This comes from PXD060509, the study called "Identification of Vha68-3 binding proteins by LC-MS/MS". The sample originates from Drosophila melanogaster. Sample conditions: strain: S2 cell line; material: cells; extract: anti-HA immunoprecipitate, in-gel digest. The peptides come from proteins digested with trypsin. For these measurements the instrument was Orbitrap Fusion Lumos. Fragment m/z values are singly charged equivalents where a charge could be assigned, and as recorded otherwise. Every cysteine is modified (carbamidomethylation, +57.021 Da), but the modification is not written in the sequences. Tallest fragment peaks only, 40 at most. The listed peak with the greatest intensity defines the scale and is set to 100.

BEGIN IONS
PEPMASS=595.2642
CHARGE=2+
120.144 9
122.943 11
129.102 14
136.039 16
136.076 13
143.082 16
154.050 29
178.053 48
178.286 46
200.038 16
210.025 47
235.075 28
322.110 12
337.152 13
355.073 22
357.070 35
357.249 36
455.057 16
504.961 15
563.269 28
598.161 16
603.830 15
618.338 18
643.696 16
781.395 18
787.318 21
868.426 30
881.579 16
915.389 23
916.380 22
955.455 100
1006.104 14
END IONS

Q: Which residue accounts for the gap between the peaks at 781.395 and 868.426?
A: Measured gap 87.031 versus residue mass 87.032: a match to serine (S).

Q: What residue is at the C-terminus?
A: That is lysine (K).

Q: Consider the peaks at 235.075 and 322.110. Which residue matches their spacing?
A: They sit 87.035 apart, and that matches serine (S) (residue mass 87.032).

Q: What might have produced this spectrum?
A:
#1 SM[+15.9949]SSYCTPLK: very high

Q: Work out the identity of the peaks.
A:
129.10: y_1-H2O
136.08: Y immonium
235.08: b_2
322.11: b_3
357.25: y_3
563.27: precursor-CH4SO++
618.34: y_5
781.40: y_6
868.43: y_7
955.46: y_8

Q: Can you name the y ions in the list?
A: y3, y5, y6, y7 and y8.

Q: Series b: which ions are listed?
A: b2 and b3.

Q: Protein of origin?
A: Calcium-transporting ATPase sarcoplasmic/endoplasmic reticulum type (SERCA, P22700), residues 493 to 502.

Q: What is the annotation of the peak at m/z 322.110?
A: m/z 322.110: b_3, the first 3 residues (SMS), charge 1+.